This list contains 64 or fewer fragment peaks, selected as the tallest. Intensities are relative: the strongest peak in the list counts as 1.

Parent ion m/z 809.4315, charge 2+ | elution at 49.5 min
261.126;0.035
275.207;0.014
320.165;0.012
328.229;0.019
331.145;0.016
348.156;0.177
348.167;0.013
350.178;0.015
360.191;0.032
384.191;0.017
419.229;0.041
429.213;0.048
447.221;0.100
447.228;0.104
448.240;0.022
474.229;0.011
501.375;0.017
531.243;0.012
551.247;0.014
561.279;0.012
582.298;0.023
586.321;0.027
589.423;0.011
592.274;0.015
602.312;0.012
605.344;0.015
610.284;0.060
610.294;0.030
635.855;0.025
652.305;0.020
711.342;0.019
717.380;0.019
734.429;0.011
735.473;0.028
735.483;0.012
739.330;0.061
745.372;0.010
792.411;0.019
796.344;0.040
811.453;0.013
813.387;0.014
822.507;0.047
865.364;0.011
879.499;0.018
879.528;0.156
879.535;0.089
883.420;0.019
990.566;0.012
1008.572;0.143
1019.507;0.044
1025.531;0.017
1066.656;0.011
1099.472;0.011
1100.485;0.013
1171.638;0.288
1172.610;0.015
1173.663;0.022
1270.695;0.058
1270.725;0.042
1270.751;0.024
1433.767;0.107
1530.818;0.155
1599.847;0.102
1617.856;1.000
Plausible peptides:
* SPYVYEGSFSLLKK: confident
PTMs: none
Molecular formula: C77H116N16O22
Calculated monoisotopic mass: 1616.8450 Da
Precursor error: +2.1 ppm
Cleavages seen: 10 of 13
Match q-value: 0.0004
Observed mass: 1616.848 Da
Peptide ends: one end was not made by the enzyme
Fragment matches: 275.207 [y2]; 348.156 [b3]; 360.191 [PYV internal]; 419.229 [a4]; 429.213 [b4-H2O]; 447.221 [b4]; 501.375 [y4]; 586.321 [y10 2+]; 592.274 [b5-H2O]; 610.284 [b5]; 635.855 [y11 2+]; 717.380 [y12 2+]; 735.473 [y6]; 739.330 [b6]; 796.344 [b7]; 822.507 [y7]; 865.364 [b8-H2O]; 879.528 [y8]; 990.566 [y9-H2O]; 1008.572 [y9]; 1099.472 [b10-H2O]; 1171.638 [y10]; 1270.695 [y11]; 1433.767 [y12]; 1530.818 [y13]; 1617.856 [prec]

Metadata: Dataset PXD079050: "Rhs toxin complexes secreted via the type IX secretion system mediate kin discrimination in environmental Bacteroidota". The sample was prepared from Chryseobacterium nematophagum. Sample conditions: material: culture supernatant (secreted proteins); genotype: wild type; time: overnight culture; extract: TCA precipitation. Digestion was done with trypsin. MS used: timsTOF HT.